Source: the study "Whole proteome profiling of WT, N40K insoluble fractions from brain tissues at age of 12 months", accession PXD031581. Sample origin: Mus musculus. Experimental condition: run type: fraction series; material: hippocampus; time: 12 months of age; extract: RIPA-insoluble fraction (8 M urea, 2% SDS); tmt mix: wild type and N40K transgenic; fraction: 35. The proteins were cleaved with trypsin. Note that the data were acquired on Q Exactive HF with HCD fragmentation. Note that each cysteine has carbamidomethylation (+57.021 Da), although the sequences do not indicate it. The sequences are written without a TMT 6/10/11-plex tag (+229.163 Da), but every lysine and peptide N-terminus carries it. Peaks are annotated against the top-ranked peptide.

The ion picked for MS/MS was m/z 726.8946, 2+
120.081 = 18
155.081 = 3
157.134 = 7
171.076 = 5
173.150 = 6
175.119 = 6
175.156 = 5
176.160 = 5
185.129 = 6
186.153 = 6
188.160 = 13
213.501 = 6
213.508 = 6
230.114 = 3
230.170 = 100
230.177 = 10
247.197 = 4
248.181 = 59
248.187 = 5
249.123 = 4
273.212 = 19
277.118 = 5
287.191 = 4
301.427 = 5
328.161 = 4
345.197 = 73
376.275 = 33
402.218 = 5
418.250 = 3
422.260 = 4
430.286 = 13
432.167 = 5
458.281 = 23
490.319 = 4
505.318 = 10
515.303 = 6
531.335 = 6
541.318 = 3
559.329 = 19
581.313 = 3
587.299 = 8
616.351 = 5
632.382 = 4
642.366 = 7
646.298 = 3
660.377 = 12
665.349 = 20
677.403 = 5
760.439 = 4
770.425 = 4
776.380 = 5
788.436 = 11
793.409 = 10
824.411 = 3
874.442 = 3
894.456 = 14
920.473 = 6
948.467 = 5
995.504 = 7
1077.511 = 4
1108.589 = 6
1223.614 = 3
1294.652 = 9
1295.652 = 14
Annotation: 230.17 is tag ion | 345.20 is b1 | 376.28 is y1 | 458.28 is b2 | 665.35 is y3 | 559.33 is b3 | 894.46 is y5 | 430.29 is a2 | 660.38 is b4 | 788.44 is b5 | 505.32 is y2 | 793.41 is y4 | 642.37 is b4-H2O | 995.50 is y6 | 531.34 is a3 | 1108.59 is y7 | 920.47 is a6 | 776.38 is y4-NH3 | 948.47 is b6 | 760.44 is a5 | 770.43 is b5-H2O | 632.38 is a4 | 1077.51 is b7 | 541.32 is b3-H2O | 230.11 is int TQ
Ranked matches:
  DLTTQCEK (confidence 99%)
PTMs: only the fixed ones | Elemental formula: C55[13C]8H107N13[15N]2O21S | Theoretical neutral mass: 1451.7696 Da | Precursor error: +3.5 ppm | Share of listed intensity explained: 58% | Bond coverage: 7 of 7 | Source protein: YjeF N-terminal domain-containing protein 3 (Yjefn3, F6W8I0) | Residues: 114-121 | Precursor neutral mass: 1451.775 Da